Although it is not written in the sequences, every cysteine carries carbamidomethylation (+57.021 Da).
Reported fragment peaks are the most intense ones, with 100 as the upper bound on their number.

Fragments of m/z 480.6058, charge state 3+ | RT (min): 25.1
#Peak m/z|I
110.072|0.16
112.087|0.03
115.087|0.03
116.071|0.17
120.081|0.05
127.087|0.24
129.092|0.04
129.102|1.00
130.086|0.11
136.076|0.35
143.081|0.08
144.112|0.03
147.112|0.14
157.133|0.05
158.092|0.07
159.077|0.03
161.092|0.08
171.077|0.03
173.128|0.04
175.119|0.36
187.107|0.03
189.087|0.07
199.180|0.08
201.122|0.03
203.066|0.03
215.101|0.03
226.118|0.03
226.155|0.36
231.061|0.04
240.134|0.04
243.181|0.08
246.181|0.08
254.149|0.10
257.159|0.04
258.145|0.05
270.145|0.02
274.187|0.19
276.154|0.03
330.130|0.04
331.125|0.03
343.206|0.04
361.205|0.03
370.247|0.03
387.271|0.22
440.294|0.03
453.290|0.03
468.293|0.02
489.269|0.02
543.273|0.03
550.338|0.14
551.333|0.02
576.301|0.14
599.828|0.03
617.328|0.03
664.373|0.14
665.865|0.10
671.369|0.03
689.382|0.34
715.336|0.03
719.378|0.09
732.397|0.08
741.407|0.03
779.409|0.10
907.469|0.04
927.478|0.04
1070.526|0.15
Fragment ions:
mz,ion
175.119,y1
274.187,y2
387.271,y3
550.338,y4
664.373,y5
779.409,y6
907.469,y7
1070.526,y8
158.092,y1-NH3
257.159,y2-NH3
370.247,y3-NH3
112.087,imm R-NH3
136.076,imm Y
Best candidate: LKKYQDNYIVR, probability 98%
Modifications: none
Molecular formula: C66H106N18O18
Monoisotopic mass: 1438.7932 Da
Error: +1.6 ppm
Share of listed intensity explained: 29%
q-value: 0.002
Protein: phosphoenolpyruvate carboxykinase (GTP) (DPMN_174514, A0A9D4E6I1)

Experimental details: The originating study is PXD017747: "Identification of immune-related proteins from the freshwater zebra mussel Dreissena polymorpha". Material from Dreissena polymorpha was analysed. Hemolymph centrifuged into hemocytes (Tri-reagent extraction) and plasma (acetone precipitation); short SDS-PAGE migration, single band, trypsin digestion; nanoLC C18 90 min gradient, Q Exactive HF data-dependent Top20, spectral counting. The protease here was trypsin. Run on Q Exactive HF.